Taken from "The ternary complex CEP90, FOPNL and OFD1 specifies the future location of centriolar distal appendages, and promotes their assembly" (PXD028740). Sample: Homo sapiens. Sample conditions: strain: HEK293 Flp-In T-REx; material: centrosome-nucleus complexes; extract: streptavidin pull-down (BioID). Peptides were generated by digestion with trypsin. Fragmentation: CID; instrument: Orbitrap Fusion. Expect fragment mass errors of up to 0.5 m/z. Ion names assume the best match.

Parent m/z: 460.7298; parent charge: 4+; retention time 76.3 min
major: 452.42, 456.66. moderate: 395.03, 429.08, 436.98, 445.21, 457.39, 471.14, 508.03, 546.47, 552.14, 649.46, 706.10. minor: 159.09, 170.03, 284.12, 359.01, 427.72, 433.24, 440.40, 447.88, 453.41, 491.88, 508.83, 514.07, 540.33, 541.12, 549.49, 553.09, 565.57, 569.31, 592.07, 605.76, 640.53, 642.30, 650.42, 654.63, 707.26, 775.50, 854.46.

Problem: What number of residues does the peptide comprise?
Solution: 15 residues long.

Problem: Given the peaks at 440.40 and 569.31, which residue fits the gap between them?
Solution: For a gap of 128.91, the match is glutamate (E), with residue mass 129.04.

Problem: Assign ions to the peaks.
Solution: parent-18^4+ (456.66); y12^2+ (706.10); y11^2+ (649.46); y14^3+ or y4-17 (552.14); y12^3+ (471.14); y10^3+ (395.03); y4 (569.31); y3 (440.40); y10^2+ (592.07); y13^3+ (514.07); imm W (159.09); y7 (854.46); y8^2+ (491.88); y7^2+ (427.72); b2-17 (284.12)

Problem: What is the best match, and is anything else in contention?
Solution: {"WNELDSLKDAVEHQR": 0.99}

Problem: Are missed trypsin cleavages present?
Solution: n = 1; after K8.